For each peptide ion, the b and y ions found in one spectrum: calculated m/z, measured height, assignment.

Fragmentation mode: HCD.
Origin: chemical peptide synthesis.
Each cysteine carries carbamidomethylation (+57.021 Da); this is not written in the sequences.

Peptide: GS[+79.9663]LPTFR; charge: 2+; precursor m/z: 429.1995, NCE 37
- mass=175.1190;height=120 y(1)
- mass=260.6476;height=140 y(4)²⁺
- mass=322.1874;height=70 y(2)
- mass=423.2350;height=210 y(3)
- mass=520.2878;height=999 y(4)
- mass=633.3719;height=10 y(5)

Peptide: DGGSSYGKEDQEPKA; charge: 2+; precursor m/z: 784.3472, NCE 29
- mass=173.0557;height=40 b(2)
- mass=218.1499;height=120 y(2)
- mass=230.0771;height=90 b(3)
- mass=315.2027;height=999 y(3)
- mass=317.1092;height=80 b(4)
- mass=404.1412;height=40 b(5)
- mass=444.2453;height=50 y(4)
- mass=501.2485;height=20 y(9)²⁺
- mass=562.7281;height=10 b(11)²⁺
- mass=567.2045;height=30 b(6)
- mass=572.3038;height=170 y(5)
- mass=582.7802;height=70 y(10)²⁺
- mass=624.2260;height=20 b(7)
- mass=626.2962;height=110 y(11)²⁺
- mass=627.2495;height=20 b(12)²⁺
- mass=669.8123;height=90 y(12)²⁺
- mass=698.3230;height=100 y(13)²⁺
- mass=726.8337;height=330 y(14)²⁺
- mass=739.8234;height=30 b(14)²⁺
- mass=752.3210;height=30 b(8)
- mass=816.3734;height=110 y(7)
- mass=881.3635;height=70 b(9)
- mass=944.4683;height=60 y(8)
- mass=996.3905;height=150 b(10)
- mass=1001.4898;height=230 y(9)
- mass=1124.4491;height=50 b(11)
- mass=1164.5531;height=90 y(10)
- mass=1251.5852;height=40 y(11)
- mass=1253.4917;height=240 b(12)

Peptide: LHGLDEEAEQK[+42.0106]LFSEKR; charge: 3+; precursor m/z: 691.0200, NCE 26
- mass=175.1190;height=30 y(1)
- mass=251.1503;height=280 b(2)
- mass=303.2139;height=60 y(2)
- mass=308.1717;height=40 b(3)
- mass=333.6821;height=20 y(5)²⁺
- mass=421.2558;height=20 b(4)
- mass=432.2565;height=20 y(3)
- mass=475.2769;height=20 y(7)²⁺
- mass=519.2885;height=80 y(4)
- mass=536.2827;height=20 b(5)
- mass=539.3062;height=30 y(8)²⁺
- mass=603.8275;height=20 y(9)²⁺
- mass=639.3461;height=30 y(10)²⁺
- mass=646.8095;height=80 b(11)²⁺
- mass=665.3253;height=20 b(6)
- mass=666.3569;height=150 y(5)
- mass=703.8674;height=20 y(11)²⁺
- mass=768.3887;height=50 y(12)²⁺
- mass=779.4410;height=120 y(6)
- mass=794.3679;height=40 b(7)
- mass=825.9021;height=100 y(13)²⁺
- mass=865.4050;height=30 b(8)
- mass=882.4442;height=60 y(14)²⁺
- mass=910.9549;height=999 y(15)²⁺
- mass=949.5466;height=70 y(7)
- mass=979.4843;height=20 y(16)²⁺
- mass=994.4476;height=40 b(9)
- mass=1077.6051;height=40 y(8)
- mass=1122.5062;height=30 b(10)
- mass=1206.6477;height=30 y(9)
- mass=1277.6848;height=10 y(10)
- mass=1292.6117;height=20 b(11)

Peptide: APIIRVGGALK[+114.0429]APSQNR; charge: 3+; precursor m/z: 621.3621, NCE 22
- mass=169.0972;height=60 b(2)
- mass=282.1812;height=50 b(3)
- mass=289.1619;height=10 y(2)
- mass=301.1562;height=160 y(5)²⁺
- mass=336.6748;height=70 y(6)²⁺
- mass=395.2653;height=20 b(4)
- mass=417.2205;height=10 y(3)
- mass=418.2610;height=30 b(9)²⁺
- mass=457.7438;height=160 y(7)²⁺
- mass=474.8031;height=50 b(10)²⁺
- mass=504.2525;height=20 y(4)
- mass=514.2858;height=80 y(8)²⁺
- mass=551.3664;height=40 b(5)
- mass=578.3151;height=30 y(10)²⁺
- mass=595.8720;height=619 b(11)²⁺
- mass=601.3052;height=999 y(5)
- mass=606.8258;height=20 y(11)²⁺
- mass=631.3906;height=829 b(12)²⁺
- mass=650.4348;height=40 b(6)
- mass=656.3600;height=30 y(12)²⁺
- mass=672.3423;height=549 y(6)
- mass=707.4563;height=30 b(7)
- mass=734.4106;height=80 y(13)²⁺
- mass=764.4777;height=40 b(8)
- mass=787.4623;height=10 b(15)²⁺
- mass=790.9526;height=160 y(14)²⁺
- mass=835.5148;height=110 b(9)
- mass=847.4946;height=230 y(15)²⁺
- mass=896.0210;height=30 y(16)²⁺
- mass=914.4802;height=80 y(7)
- mass=948.5989;height=210 b(10)
- mass=1190.7368;height=40 b(11)
- mass=1261.7739;height=40 b(12)

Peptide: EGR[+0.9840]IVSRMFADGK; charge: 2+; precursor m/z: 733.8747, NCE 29
- mass=147.1128;height=130 y(1)
- mass=204.1343;height=999 y(2)
- mass=319.1612;height=270 y(3)
- mass=344.1565;height=390 b(3)
- mass=390.1983;height=190 y(4)
- mass=457.2405;height=30 b(4)
- mass=537.2667;height=50 y(5)
- mass=539.2791;height=40 b(9)²⁺
- mass=562.3000;height=50 y(10)²⁺
- mass=640.8427;height=100 y(11)²⁺
- mass=668.3073;height=50 y(6)
- mass=669.3533;height=230 y(12)²⁺
- mass=824.4083;height=50 y(7)
- mass=911.4404;height=400 y(8)
- mass=1010.5088;height=519 y(9)
- mass=1077.5510;height=200 b(9)
- mass=1123.5929;height=410 y(10)
- mass=1148.5881;height=230 b(10)
- mass=1263.6150;height=789 b(11)
- mass=1320.6365;height=60 b(12)

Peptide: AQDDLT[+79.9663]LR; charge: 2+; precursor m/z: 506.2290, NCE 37
- mass=175.1190;height=999 y(1)
- mass=200.1030;height=829 b(2)
- mass=288.2030;height=919 y(2)
- mass=291.6542;height=20 y(4)²⁺
- mass=315.1299;height=100 b(3)
- mass=430.1569;height=30 b(4)
- mass=469.2170;height=50 y(3)
- mass=812.3550;height=260 y(6)

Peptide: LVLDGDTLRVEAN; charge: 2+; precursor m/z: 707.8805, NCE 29
- mass=133.0608;height=180 y(1)
- mass=204.0979;height=100 y(2)
- mass=213.1598;height=999 b(2)
- mass=326.2438;height=80 b(3)
- mass=333.1405;height=20 y(3)
- mass=432.2089;height=10 y(4)
- mass=441.2708;height=60 b(4)
- mass=588.3100;height=90 y(5)
- mass=601.8042;height=70 y(11)²⁺
- mass=606.3351;height=20 b(11)²⁺
- mass=701.3940;height=80 y(6)
- mass=714.3668;height=10 b(7)
- mass=802.4418;height=200 y(7)
- mass=917.4687;height=80 y(8)
- mass=974.4902;height=440 y(9)
- mass=983.5520;height=60 b(9)
- mass=1082.6205;height=30 b(10)
- mass=1089.5171;height=629 y(10)
- mass=1202.6012;height=859 y(11)
- mass=1211.6631;height=100 b(11)
- mass=1282.7002;height=40 b(12)
- mass=1301.6696;height=50 y(12)

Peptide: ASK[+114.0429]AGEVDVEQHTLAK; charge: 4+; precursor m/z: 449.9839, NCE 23
- mass=147.1128;height=50 y(1)
- mass=159.0764;height=70 b(2)
- mass=218.1499;height=30 y(2)
- mass=236.6293;height=40 b(4)²⁺
- mass=329.6614;height=70 b(6)²⁺
- mass=347.5172;height=40 y(9)³⁺
- mass=349.2032;height=20 y(6)²⁺
- mass=379.1956;height=20 b(7)²⁺
- mass=380.5400;height=100 y(10)³⁺
- mass=401.2143;height=90 b(3)
- mass=413.7245;height=100 y(7)²⁺
- mass=432.2816;height=30 y(4)
- mass=436.7090;height=30 b(8)²⁺
- mass=463.2587;height=300 y(8)²⁺
- mass=472.2514;height=40 b(4)
- mass=520.7722;height=999 y(9)²⁺
- mass=529.2729;height=30 b(5)
- mass=546.9531;height=160 y(14)³⁺
- mass=569.3406;height=40 y(5)
- mass=570.3064;height=470 y(10)²⁺
- mass=575.9637;height=190 y(15)³⁺
- mass=634.8277;height=80 y(11)²⁺
- mass=658.3155;height=340 b(6)
- mass=663.3384;height=200 y(12)²⁺
- mass=697.3992;height=70 y(6)
- mass=698.8570;height=110 y(13)²⁺
- mass=757.3839;height=30 b(7)
- mass=826.4418;height=90 y(7)
- mass=872.4108;height=20 b(8)
- mass=925.5101;height=20 y(8)
- mass=1040.5371;height=20 y(9)